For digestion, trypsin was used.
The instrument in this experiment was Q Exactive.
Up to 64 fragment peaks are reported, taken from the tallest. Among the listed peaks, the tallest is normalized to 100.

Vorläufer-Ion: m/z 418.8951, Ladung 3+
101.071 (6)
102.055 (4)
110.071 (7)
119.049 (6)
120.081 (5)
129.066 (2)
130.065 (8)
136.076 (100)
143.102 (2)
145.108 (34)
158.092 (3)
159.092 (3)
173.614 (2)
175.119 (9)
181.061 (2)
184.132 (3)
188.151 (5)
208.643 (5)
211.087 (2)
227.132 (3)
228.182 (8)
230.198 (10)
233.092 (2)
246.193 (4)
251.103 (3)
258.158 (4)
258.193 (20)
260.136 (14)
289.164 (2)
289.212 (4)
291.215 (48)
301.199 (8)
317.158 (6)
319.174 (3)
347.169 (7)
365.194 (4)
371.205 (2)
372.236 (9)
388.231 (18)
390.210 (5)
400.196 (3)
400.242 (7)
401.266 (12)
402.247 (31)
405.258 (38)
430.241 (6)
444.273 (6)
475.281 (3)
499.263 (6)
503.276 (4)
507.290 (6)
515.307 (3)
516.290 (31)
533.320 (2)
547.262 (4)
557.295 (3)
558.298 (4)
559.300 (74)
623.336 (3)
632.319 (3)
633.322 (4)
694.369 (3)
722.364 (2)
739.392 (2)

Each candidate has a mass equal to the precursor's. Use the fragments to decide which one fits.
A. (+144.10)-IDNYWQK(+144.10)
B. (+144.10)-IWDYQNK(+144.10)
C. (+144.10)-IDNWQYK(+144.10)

The answer is B. b and y ions with a match: 2 for A, 7 for B and 2 for C.

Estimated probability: 98%
Matched peaks: y1 291.215, y2 405.258, y3 533.320, b1 258.193, b2 444.273, b3 559.300, b4 722.364, y2-NH3 388.231, y3-H2O 515.307, y3-NH3 516.290, a1 230.198, a4 694.369, Imm-Q 101.071, Imm-Y 136.076, Imm-W 159.092, intact tag 145.108